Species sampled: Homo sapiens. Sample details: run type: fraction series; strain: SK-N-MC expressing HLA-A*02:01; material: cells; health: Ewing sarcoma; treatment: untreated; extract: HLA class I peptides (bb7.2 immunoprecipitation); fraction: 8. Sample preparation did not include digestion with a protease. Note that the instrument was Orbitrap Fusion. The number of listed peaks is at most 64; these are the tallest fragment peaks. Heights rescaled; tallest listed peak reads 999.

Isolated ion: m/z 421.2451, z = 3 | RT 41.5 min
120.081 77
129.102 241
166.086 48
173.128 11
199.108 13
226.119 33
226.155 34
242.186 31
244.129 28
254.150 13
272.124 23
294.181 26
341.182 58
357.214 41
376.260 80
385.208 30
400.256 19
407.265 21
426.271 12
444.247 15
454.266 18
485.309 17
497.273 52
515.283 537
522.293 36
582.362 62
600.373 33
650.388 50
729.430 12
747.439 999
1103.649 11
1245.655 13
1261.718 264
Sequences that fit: {"ASIKDPKDLKF": 0.99}
Modifications: none; Formula: C58H96N14O17; Theoretical neutral mass: 1260.7078 Da; Precursor error: +4.5 ppm; Backbone bonds with an ion: 8 of 10; Taxon: Homo sapiens; Observed mass: 1260.713 Da
Explained peaks: 120.081 (immonium F), 166.086 (y1), 226.155 (int. PK), 242.186 (int. IK), 244.129 (int. KD), 254.150 (b3-H2O), 294.181 (y2), 341.182 (int. KDP), 357.214 (int. IKD), 400.256 (b4), 407.265 (y3), 444.247 (int. SIKD), 454.266 (int. IKDP), 485.309 (int. KDLK), 497.273 (b5-H2O), 515.283 (b5), 522.293 (y4), 582.362 (int. PKDLK), 650.388 (y5), 729.430 (y6-H2O), 747.439 (y6), 1103.649 (y9), 1261.718 (p)